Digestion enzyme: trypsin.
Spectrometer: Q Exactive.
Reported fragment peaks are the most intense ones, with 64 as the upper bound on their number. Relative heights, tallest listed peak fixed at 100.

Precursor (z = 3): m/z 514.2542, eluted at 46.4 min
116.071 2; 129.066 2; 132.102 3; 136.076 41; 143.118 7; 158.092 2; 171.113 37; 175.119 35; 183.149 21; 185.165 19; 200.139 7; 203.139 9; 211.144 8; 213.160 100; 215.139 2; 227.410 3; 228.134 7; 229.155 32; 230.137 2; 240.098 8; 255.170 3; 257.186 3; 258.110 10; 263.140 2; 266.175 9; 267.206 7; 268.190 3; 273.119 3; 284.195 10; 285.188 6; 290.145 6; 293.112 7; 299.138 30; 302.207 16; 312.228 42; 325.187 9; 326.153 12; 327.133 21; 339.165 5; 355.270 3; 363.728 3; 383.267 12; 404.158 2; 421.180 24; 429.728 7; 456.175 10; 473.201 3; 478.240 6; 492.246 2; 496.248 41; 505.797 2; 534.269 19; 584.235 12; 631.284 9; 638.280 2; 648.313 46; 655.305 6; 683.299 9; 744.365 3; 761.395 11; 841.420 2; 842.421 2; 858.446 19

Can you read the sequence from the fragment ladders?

The precursor's neutral mass is 1539.741 Da, given m/z 514.2542 and charge 3+.

From the C-terminus, the y series, with water plus one proton (19.018) as its origin:
y1 175.119: +156.101 = R
y2 290.145: +115.026 = D
y4 534.269: +244.124 = a gap consistent with F + P, or L/I + M
y5 648.313: +114.044 = N
y6 761.395: +113.082 = L/I
y7 858.446: +97.051 = P
Last y ion to whole peptide (MH+): 682.30 = residues left unassigned

In the b series, reading runs from the N-terminus and begins at a proton (1.007):
b2 327.133: +326.126 = perhaps Y + Y
b3 456.175: +129.042 = E
b4 584.235: +128.060 = Q
b5 683.299: +99.064 = V

That gives {326.126}EQVPLN{244.124}DR; these steps do not settle the rest. I and L are not distinguished.

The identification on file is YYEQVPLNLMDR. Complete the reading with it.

326.126: YY, 326.127 by calculation
244.124: LM, 244.125 by calculation
The peptide's calculated mass is 1539.739 Da.

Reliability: confident, 99%
Peaks accounted for:
175.119  y(1)
290.145  y(2)
534.269  y(4)
648.313  y(5)
761.395  y(6)
858.446  y(7)
429.728  y(7)++
327.133  b(2)
456.175  b(3)
584.235  b(4)
683.299  b(5)
158.092  y(1)-NH3
273.119  y(2)-NH3
404.158  y(3)-NH3
631.284  y(5)-NH3
744.365  y(6)-NH3
841.420  y(7)-NH3
299.138  a(2)
655.305  a(5)
325.187  internal-QVP
136.076  immonium Y